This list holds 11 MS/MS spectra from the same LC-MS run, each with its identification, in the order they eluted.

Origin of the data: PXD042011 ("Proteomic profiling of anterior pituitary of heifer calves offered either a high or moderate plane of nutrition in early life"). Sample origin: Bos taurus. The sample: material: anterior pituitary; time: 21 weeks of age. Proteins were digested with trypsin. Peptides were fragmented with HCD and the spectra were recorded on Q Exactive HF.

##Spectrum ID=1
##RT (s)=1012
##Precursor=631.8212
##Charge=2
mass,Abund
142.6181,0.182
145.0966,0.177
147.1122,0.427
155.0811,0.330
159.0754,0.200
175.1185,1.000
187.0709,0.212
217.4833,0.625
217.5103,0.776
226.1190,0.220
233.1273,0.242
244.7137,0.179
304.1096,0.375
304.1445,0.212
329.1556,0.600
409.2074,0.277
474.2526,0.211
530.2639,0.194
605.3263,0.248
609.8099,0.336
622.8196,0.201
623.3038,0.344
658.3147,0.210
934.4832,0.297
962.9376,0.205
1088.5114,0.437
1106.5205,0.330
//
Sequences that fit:
#1 RGDTVETLSER: 90%
Monoisotopic mass: 1261.6262 Da
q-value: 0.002
Source protein: Trifunctional purine biosynthetic protein adenosine-3 (GART, Q59A32)
Location: 965-975
Species: Bos taurus
Observed mass: 1261.628 Da
Peak assignments: y1 (175.1185), b3 (329.1556), y5 (605.3263), parent-H2O++ (622.8196), parent-NH3++ (623.3038), b6 (658.3147), y8 (934.4832), b10 (1088.5114), y10 (1106.5205)

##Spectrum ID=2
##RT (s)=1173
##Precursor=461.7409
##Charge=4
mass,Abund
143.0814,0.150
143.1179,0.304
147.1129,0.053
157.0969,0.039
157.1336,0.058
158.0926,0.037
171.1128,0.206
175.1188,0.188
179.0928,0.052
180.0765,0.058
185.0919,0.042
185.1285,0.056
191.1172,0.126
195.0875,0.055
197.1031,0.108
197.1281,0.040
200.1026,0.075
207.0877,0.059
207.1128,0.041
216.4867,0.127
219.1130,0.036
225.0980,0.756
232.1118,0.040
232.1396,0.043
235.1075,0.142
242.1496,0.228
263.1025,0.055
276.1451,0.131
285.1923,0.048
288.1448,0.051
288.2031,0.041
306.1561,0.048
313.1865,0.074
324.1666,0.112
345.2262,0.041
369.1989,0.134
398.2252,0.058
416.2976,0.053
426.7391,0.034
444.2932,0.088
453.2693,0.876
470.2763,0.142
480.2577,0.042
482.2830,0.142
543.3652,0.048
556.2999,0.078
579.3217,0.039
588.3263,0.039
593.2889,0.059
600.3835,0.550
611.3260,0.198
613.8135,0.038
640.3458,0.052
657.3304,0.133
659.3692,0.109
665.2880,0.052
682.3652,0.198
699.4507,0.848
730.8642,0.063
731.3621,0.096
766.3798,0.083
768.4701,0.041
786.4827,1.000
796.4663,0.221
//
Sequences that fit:
#1 AAGLAFSDGDHRTEIRK: 90%
Monoisotopic mass: 1842.9337 Da
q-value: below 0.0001
Observed mass: 1842.934 Da
Peak assignments: b2 (143.0814), y1 (147.1129), b3 (200.1026), a4 (285.1923), b4 (313.1865), y3 (416.2976), y7++ (470.2763), y9++ (556.2999), y10++ (613.8135), y11++ (657.3304), y12++ (730.8642), y12++ M+1 (731.3621), y13++ (766.3798)

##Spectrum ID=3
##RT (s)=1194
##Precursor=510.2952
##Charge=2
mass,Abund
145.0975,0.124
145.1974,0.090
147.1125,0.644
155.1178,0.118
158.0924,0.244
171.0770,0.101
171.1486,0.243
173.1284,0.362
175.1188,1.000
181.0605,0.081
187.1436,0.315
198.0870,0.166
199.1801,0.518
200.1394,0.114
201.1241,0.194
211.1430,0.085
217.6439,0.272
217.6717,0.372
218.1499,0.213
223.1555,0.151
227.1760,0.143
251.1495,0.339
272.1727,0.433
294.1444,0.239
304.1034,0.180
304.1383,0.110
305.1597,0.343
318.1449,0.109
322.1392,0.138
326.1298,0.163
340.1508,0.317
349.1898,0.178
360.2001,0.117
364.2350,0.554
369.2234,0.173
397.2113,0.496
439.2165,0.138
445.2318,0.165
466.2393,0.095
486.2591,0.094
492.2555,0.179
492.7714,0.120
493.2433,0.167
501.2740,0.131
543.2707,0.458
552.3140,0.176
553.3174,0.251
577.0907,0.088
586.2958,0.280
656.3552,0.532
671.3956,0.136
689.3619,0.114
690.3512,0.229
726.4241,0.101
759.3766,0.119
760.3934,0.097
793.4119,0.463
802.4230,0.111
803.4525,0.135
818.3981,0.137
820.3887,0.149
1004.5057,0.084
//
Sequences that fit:
#1 LLHLGHMAK: 99%
Monoisotopic mass: 1018.5746 Da
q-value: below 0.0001
Source protein: ATP-dependent RNA helicase (DDX31, A0AAA9RRF7)
Location: 639-647
Species: Bos taurus
Observed mass: 1018.576 Da
Peak assignments: y1 (147.1125), a2 (199.1801), y2-H2O (200.1394), y2-NH3 (201.1241), y2 (218.1499), b2 (227.1760), GHM internal (326.1298), y3 (349.1898), b3 (364.2350), y7++ (397.2113), HLGH internal (445.2318), y5 (543.2707), y6 (656.3552), b6 (671.3956), y7 (793.4119)

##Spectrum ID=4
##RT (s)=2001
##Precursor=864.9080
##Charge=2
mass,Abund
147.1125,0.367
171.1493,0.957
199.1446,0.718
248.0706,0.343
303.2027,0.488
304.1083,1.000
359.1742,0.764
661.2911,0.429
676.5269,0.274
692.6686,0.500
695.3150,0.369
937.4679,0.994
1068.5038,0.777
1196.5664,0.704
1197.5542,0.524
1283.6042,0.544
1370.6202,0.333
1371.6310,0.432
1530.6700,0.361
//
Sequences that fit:
#1 VVC[Carbamidomethyl]SSGAMGNYSGGVGVK: 90%
Monoisotopic mass: 1727.7971 Da
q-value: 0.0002
Source protein: Methylated-DNA--protein-cysteine methyltransferase (MGMT, A0AAA9TBD1)
Location: 288-305
Species: Bos taurus
Observed mass: 1727.801 Da
Peak assignments: y1 (147.1125), a2 (171.1493), b2 (199.1446), C[Carbamidomethyl]S internal (248.0706), y3 (303.2027), b3 (359.1742), b7 (661.2911), y10 (937.4679), y11 (1068.5038), y13 (1196.5664), y14 (1283.6042), y15 (1370.6202), y15 M+1 (1371.6310), y16 (1530.6700)

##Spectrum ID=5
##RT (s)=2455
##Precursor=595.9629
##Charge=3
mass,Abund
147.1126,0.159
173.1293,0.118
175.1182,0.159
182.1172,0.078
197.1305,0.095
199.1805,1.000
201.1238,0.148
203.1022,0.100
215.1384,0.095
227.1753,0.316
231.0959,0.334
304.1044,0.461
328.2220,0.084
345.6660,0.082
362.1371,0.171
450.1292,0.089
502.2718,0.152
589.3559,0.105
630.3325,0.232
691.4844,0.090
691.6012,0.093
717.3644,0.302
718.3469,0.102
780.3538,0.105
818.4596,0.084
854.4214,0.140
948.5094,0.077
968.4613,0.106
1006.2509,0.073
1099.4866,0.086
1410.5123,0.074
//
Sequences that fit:
#1 LLTEMVMNHSQGGAAAR: 99%
Monoisotopic mass: 1784.8662 Da
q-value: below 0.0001
Source protein: Golgi associated, gamma adaptin ear containing, ARF binding protein 1 (GGA1, F6RN30)
Location: 227-243
Species: Bos taurus
Observed mass: 1784.867 Da
Peak assignments: y1 (175.1182), a2 (199.1805), TE-CO internal (203.1022), LT internal (215.1384), b2 (227.1753), TE internal (231.0959), b3 (328.2220), TEM internal (362.1371), y6 (502.2718), y7 (630.3325), y8 (717.3644), y15++ (780.3538), y9 (854.4214), y10 (968.4613)

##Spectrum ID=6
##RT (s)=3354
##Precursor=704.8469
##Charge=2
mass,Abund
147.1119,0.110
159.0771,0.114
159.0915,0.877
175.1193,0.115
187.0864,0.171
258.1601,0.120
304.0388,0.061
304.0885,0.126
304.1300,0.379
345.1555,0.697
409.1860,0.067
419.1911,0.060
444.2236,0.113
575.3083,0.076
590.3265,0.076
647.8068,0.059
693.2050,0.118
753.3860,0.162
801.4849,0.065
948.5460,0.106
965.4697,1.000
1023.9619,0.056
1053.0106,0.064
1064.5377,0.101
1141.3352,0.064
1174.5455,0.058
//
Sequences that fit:
#1 SAWVPDYSGGLTR: 99%
Monoisotopic mass: 1407.6783 Da
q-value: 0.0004
Source protein: Tankyrase 1 binding protein 1 (TNKS1BP1, A0A3Q1N4H7)
Location: 1061-1073
Species: Bos taurus
Observed mass: 1407.679 Da
Peak assignments: b2 (159.0771), imm(W) (159.0915), y1 (175.1193), b3 (345.1555), b4 (444.2236), y6 (590.3265), y7 (753.3860), y9 (965.4697), y10 (1064.5377)

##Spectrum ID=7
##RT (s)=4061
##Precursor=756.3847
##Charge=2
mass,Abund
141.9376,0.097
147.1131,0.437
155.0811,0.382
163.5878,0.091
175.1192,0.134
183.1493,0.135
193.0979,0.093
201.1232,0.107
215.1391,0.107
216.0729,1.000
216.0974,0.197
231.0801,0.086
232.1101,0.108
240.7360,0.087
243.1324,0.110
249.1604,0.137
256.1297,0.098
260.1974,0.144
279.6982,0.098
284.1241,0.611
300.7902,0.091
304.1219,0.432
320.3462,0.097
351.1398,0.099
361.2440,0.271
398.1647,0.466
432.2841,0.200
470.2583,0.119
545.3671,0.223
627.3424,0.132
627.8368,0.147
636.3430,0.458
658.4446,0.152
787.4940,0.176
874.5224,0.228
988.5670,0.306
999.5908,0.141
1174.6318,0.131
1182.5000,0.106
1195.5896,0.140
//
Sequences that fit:
#1 [Gln->pyro-Glu]-QEPGENSEILATLK: 99%
Monoisotopic mass: 1510.7515 Da
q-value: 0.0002
Source protein: Glutathione peroxidase 3 (GPX3, P37141)
Location: 107-120
Species: Bos taurus
Observed mass: 1510.755 Da
Peak assignments: y1 (147.1131), y2 (260.1974), EPG internal (284.1241), y3 (361.2440), PGEN internal (398.1647), y4 (432.2841), y5 (545.3671), y12-H2O++ (627.3424), y12-NH3++ (627.8368), y12++ (636.3430), y6 (658.4446), y7 (787.4940), y8 (874.5224), y9 (988.5670), y11 (1174.6318)

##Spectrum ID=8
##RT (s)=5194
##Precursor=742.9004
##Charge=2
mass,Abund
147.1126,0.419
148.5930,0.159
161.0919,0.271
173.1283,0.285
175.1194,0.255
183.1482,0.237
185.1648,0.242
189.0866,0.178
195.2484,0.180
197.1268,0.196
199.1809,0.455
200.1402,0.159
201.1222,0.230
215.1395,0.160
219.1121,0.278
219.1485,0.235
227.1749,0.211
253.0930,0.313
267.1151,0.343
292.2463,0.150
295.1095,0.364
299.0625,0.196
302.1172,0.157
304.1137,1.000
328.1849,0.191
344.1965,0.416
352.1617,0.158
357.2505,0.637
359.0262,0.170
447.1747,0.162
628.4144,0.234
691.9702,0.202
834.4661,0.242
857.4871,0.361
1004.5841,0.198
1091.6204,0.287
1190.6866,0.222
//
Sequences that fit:
#1 YMVSGINVYGILR: 90%
Monoisotopic mass: 1483.7857 Da
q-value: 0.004
Source protein: GPI-anchor transamidase component GPAA1 (GPAA1, A0A3Q1LJR3)
Location: 122-134
Species: Bos taurus
Observed mass: 1483.786 Da
Peak assignments: y1 (175.1194), a2 (267.1151), b2 (295.1095), y9 (1004.5841), y10 (1091.6204), y11 (1190.6866)

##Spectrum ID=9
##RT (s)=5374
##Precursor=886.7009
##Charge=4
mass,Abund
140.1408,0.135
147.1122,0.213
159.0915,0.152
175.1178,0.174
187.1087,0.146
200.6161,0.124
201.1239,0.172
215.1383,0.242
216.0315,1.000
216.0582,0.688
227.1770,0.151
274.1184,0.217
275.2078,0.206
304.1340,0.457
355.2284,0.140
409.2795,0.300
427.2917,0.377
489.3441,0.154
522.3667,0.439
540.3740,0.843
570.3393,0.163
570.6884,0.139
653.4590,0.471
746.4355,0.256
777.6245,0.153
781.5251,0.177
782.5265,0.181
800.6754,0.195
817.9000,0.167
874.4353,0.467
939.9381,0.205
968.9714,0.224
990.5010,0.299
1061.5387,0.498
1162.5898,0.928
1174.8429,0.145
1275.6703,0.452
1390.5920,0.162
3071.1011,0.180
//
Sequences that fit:
#1 REELGFRPEFSASQLMGFSVLTAEDQETLKK: 90%
Monoisotopic mass: 3542.7715 Da
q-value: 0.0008
Source protein: Poly [ADP-ribose] polymerase (PARP1, A0A3Q1MVZ1)
Location: 170-200
Species: Bos taurus
Observed mass: 3542.774 Da
Peak assignments: y1 (147.1122), y2 (275.2078), y4 (489.3441), y6 (746.4355), b14++ (817.9000), b15++ (874.4353), y8 (990.5010), y9 (1061.5387), y10 (1162.5898), y11 (1275.6703)

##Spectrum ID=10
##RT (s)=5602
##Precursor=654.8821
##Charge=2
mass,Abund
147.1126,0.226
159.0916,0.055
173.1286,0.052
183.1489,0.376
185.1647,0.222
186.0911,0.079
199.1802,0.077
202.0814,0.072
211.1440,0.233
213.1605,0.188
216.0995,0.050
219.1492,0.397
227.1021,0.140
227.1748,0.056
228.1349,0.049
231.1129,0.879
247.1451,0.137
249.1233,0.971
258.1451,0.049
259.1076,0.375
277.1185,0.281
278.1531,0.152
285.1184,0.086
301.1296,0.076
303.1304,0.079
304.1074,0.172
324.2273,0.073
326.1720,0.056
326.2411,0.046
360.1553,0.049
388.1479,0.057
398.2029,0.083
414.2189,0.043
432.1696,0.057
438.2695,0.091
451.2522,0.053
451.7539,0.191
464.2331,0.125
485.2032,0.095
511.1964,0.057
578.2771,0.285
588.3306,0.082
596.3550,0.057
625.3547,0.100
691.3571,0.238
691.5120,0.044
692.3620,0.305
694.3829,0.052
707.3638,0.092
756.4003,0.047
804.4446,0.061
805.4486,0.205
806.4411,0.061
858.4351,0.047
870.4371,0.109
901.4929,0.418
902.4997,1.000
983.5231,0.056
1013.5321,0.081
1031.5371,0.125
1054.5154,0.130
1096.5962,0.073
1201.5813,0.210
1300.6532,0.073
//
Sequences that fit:
#1 LVLLYDFGAGLK: 90%
Monoisotopic mass: 1307.7489 Da
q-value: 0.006
Source protein: Laminin subunit alpha-5 (LAMA5, A0A3Q1MA79)
Location: 2989-3000
Species: Bos taurus
Observed mass: 1307.750 Da
Peak assignments: y1 (147.1126), a2 (185.1647), b2 (213.1605), b3 (326.2411), y7 (707.3638), y8 (870.4371), y9 (983.5231), b10-H2O (1031.5371), y10 (1096.5962)
Further peaks fit a co-eluting peptide: EFEPLLNWMK (2+), giving b2 (277.1185), y2 (278.1531), y3 (464.2331), y4 (578.2771), y5 (691.3571), y6 (804.4446), y7 (901.4929)

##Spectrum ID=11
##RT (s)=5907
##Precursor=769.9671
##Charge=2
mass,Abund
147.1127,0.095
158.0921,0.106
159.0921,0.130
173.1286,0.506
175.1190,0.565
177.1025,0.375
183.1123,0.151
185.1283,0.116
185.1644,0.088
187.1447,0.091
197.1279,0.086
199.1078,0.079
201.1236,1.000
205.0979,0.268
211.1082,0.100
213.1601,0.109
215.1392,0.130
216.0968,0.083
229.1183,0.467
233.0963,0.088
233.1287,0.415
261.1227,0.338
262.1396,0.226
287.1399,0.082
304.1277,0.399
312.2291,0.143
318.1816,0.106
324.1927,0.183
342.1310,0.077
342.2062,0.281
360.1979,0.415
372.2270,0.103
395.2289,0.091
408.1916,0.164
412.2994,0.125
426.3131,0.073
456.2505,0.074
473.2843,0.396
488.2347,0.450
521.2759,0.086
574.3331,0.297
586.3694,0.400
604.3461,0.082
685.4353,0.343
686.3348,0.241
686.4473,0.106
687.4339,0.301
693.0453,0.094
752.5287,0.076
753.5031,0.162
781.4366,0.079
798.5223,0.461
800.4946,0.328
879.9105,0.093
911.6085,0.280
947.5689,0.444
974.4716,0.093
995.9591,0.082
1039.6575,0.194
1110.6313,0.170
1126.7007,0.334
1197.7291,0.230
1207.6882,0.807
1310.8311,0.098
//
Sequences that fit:
#1 EVLASQLLVLIGQR: 99%
Monoisotopic mass: 1537.9192 Da
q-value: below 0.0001
Source protein: RAB3 GTPase activating non-catalytic protein subunit 2 (RAB3GAP2, A0AAA9T768)
Location: 1301-1314
Species: Bos taurus
Observed mass: 1537.920 Da
Peak assignments: y1-NH3 (158.0921), y1 (175.1190), LA internal (185.1283), VL-CO internal (185.1644), a2 (201.1236), b2-H2O (211.1082), VL internal (213.1601), SQ internal (216.0968), b2 (229.1183), b3-H2O (324.1927), b3 (342.2062), y3 (360.1979), b4-H2O (395.2289), y4-NH3 (456.2505), y4 (473.2843), y5 (586.3694), y6 (685.4353), y7 (798.5223), y8 (911.6085), y9 (1039.6575), y10 (1126.7007), y11 (1197.7291), y12 (1310.8311)
Further peaks fit a co-eluting peptide: SLMPYFLLTQAVR (2+), giving y5 (574.3331), y8 (947.5689), y9 (1110.6313), y10 (1207.6882)